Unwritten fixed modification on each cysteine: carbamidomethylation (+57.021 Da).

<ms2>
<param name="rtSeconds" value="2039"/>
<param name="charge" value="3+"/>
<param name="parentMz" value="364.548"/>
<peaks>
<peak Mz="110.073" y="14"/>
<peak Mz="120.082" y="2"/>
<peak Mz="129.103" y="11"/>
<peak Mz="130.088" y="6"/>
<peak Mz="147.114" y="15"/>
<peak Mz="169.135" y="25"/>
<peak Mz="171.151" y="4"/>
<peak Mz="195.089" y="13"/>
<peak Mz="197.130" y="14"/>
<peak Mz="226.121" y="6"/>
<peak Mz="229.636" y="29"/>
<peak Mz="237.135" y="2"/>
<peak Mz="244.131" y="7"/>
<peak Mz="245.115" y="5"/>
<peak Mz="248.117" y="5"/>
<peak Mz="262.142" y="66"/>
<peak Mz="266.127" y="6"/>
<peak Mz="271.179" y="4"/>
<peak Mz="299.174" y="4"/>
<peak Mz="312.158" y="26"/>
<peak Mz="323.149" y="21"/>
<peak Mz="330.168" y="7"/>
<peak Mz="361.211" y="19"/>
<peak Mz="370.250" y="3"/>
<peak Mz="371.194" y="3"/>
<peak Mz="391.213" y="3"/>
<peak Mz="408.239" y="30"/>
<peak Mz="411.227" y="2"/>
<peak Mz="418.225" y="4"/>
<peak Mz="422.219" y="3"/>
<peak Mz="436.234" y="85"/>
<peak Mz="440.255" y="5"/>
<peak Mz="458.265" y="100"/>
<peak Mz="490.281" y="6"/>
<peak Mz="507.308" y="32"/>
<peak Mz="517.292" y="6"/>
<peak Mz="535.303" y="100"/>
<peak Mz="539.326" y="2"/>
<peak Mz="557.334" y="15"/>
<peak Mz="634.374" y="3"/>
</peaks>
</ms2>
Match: HGAGLVVPVDK
Probability correct: 99%
Calculated monoisotopic mass: 1090.6135 Da
Matched intensity: 94%
Source protein: Histone PARylation factor 1 (HPF1, Q9NWY4)
Organism: Homo sapiens
Measured neutral mass: 1090.622 Da
Order not shown by the fragments: H1-G2
What each peak is: 535.30 is b6, 458.27 is y4, 436.23 is b5, 262.14 is y2, 507.31 is a6, 408.24 is a5, 229.64 is y4^2, 312.16 is int PVD, 169.14 is int VP-CO, 323.15 is b4, 361.21 is y3, 557.33 is y5, 147.11 is y1, 197.13 is int VP, 110.07 is H immonium, 195.09 is b2, 129.10 is y1-H2O, 244.13 is y2-H2O, 130.09 is y1-NH3, 517.29 is b6-H2O, 266.13 is b3, 245.12 is y2-NH3, 248.12 is b3-H2O, 440.26 is y4-H2O, 299.17 is int GAGL, 418.23 is b5-H2O, 634.37 is b7, 411.23 is int VPVD, 539.33 is y5-H2O

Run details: The sample under study is from Homo sapiens. For these spectra the fragmentation method was HCD.